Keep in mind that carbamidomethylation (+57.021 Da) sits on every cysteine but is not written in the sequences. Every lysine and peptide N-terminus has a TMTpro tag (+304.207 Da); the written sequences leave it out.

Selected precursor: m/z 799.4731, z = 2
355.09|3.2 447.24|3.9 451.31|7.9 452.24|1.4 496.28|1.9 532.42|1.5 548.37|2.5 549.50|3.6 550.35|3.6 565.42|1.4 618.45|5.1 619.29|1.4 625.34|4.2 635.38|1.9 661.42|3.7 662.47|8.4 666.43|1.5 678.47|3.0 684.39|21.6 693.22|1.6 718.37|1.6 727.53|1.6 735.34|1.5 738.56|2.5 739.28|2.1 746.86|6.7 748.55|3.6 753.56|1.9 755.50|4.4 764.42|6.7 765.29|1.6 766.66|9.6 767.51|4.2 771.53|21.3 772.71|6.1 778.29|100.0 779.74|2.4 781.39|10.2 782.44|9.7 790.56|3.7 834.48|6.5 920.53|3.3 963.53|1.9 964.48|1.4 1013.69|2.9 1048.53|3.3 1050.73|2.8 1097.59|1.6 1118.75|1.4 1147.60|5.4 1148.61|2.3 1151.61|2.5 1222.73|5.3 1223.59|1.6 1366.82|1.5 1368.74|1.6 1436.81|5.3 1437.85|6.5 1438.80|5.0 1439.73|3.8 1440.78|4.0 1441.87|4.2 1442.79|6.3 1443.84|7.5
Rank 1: AATSEGVQVK (very likely, 90%)
PTMs: only the fixed ones
Chemical formula: C57[13C]14H122N14[15N]4O22
Monoisotopic mass: 1596.9332 Da
Mass error: -1.0 ppm
Intensity explained: 20%
Bond coverage: 8 of 9
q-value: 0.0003
Stretches of unproven order: G6-V7
Ions assigned: {"b2+": 447.24, "y1+": 451.31, "y1+ iso1": 452.24, "y2-H2O+": 532.42, "b3+": 548.37, "y2+": 550.35, "b4+": 635.38, "y3-NH3+": 661.42, "y3+": 678.47, "b5+": 764.42, "b5+ iso1": 765.29, "prec-H2O++": 790.56, "y5+": 834.48, "b7+": 920.53, "b8+": 1048.53, "y7+": 1050.73, "b9+": 1147.60, "b9+ iso1": 1148.61, "y8+": 1151.61, "y9+": 1222.73, "y9+ iso1": 1223.59}

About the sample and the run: The sample is from Homo sapiens. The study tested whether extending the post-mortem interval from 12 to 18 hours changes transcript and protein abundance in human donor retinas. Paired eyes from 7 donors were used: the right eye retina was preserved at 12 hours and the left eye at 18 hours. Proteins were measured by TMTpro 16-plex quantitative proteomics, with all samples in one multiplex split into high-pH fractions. Recorded for this sample: material: retina (macular punch inferior to fovea); mixed in multiplex: post-mortem interval 12 h and 18 h, 7 donors; fraction: high pH fraction 26% acetonitrile. Protein digestion was performed with trypsin. Instrument: Orbitrap Eclipse (fragmentation by CID). Fragment tolerance: 0.5 m/z.